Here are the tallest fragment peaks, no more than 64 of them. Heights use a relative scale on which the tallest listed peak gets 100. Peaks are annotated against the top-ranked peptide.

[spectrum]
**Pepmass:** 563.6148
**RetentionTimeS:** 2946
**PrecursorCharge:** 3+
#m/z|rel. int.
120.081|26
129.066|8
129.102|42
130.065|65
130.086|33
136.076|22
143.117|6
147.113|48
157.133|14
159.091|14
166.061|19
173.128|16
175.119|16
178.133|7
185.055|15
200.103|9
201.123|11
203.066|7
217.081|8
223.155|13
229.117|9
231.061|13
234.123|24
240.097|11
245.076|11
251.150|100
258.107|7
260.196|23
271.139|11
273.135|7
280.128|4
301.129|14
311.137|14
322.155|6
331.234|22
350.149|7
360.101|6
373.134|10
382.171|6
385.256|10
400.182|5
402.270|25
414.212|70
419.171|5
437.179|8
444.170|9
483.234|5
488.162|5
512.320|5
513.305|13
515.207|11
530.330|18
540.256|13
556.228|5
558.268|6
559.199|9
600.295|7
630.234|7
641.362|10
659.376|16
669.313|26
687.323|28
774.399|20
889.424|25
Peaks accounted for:
m/z 147.113: y1
m/z 260.196: y2
m/z 331.234: y3
m/z 402.270: y4
m/z 530.330: y5
m/z 659.376: y6
m/z 774.399: y7
m/z 889.424: y8
m/z 251.150: b2
m/z 414.212: b3
m/z 600.295: b4
m/z 687.323: b5
m/z 129.102: y1-H2O
m/z 130.086: y1-NH3
m/z 513.305: y5-NH3
m/z 641.362: y6-H2O
m/z 669.313: b5-H2O
m/z 223.155: a2
m/z 173.128: SL-CO internal
m/z 200.103: QA internal
m/z 201.123: SL internal
m/z 203.066: DD-CO internal
m/z 217.081: DE-CO internal
m/z 229.117: LD internal
m/z 231.061: DD internal
m/z 240.097: EQ-H2O internal
m/z 245.076: DE internal
m/z 258.107: EQ internal
m/z 271.139: QAA internal
m/z 273.135: HY-CO internal
m/z 301.129: HY internal
m/z 322.155: YW-CO internal
m/z 350.149: YW internal
m/z 360.101: DDE internal
m/z 373.134: DEQ internal
m/z 400.182: EQAA internal
m/z 419.171: YWS-H2O internal
m/z 437.179: YWS internal
m/z 444.170: DEQA internal
m/z 488.162: DDEQ internal
m/z 136.076: imm Y
m/z 159.091: imm W
Leading candidate: LHYWSLDDEQAAIK 99%
PTMs: none; Chemical formula: C77H113N19O24; Share of listed intensity explained: 72%; Bond coverage: 12 of 13; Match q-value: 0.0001; Source protein: Protein FdhE (fdhE, Q8X8B9); Protein positions: 238-251; Order taken from the database: L1-H2

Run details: Sample organism: Escherichia coli. Protein cleavage by trypsin. Instrument = Q Exactive; fragmentation = HCD.